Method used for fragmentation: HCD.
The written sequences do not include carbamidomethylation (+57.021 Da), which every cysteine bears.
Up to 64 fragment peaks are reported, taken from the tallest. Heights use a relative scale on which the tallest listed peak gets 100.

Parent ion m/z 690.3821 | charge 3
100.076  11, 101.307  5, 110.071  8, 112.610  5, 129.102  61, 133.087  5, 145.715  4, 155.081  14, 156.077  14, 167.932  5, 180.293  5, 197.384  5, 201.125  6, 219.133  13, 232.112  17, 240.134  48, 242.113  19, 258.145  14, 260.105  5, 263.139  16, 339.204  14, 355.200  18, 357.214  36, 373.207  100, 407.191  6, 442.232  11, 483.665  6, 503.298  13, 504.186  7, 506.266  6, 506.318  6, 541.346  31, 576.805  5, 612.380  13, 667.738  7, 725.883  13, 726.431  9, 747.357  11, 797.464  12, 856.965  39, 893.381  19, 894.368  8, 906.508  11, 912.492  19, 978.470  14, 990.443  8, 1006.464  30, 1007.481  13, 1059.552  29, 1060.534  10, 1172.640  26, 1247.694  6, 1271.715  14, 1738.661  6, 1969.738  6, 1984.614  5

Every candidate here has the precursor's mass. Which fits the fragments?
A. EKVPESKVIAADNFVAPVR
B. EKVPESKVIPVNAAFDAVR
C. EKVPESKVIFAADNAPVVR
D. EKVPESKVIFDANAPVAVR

D, peptide EKVPESKVIFDANAPVAVR.

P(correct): 0.99
Fragment matches:
240.134 b(2)-18
258.145 b(2)
339.204 b(3)-18
355.200 y(7)-17^2
357.214 b(3)
442.232 PESK internal
541.346 y(5)
612.380 y(6)
726.431 y(7)
797.464 y(8)
856.965 y(16)^2
906.508 y(17)^2
912.492 y(9)
1059.552 y(10)
1172.640 y(11)
1271.715 y(12)